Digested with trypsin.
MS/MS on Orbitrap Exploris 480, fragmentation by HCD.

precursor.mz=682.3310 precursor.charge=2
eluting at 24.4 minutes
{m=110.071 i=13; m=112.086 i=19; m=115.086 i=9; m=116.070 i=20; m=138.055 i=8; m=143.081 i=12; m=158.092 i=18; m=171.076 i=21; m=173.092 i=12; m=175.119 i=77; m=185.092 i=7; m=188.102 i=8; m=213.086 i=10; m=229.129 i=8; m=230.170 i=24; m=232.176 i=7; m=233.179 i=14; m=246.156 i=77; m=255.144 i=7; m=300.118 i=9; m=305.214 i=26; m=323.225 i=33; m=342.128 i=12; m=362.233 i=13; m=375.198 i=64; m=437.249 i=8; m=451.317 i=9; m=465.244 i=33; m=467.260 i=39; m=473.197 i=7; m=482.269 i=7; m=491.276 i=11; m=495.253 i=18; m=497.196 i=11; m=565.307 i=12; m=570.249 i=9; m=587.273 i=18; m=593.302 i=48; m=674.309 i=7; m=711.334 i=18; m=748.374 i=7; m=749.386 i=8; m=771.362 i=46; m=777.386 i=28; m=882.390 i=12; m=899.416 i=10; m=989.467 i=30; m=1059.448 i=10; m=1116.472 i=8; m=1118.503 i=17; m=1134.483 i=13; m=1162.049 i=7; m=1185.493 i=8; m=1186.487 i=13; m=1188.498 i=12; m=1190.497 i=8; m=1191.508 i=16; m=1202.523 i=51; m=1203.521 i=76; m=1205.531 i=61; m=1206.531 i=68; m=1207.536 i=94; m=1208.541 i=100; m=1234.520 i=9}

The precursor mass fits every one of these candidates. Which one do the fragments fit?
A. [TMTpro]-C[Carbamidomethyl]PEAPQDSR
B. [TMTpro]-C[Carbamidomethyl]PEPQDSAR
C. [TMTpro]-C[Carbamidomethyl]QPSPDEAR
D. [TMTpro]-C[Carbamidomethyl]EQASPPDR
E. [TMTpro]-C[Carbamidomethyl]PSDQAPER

[TMTpro]-C[Carbamidomethyl]QPSPDEAR, listed as C.

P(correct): 99%
Annotated peaks: 112.086 (imm R-NH3), 158.092 (y1-NH3), 175.119 (y1), 229.129 (y2-NH3), 246.156 (y2), 300.118 (internal SPD), 305.214 (cleaved tag), 342.128 (internal PDE), 375.198 (y3), 437.249 (a1), 465.244 (b1), 473.197 (y4-NH3), 565.307 (a2), 570.249 (y5-NH3), 587.273 (y5), 593.302 (b2), 674.309 (y6), 749.386 (a4), 771.362 (y7), 777.386 (b4), 882.390 (y8-NH3), 899.416 (y8), 989.467 (b6), 1118.503 (b7)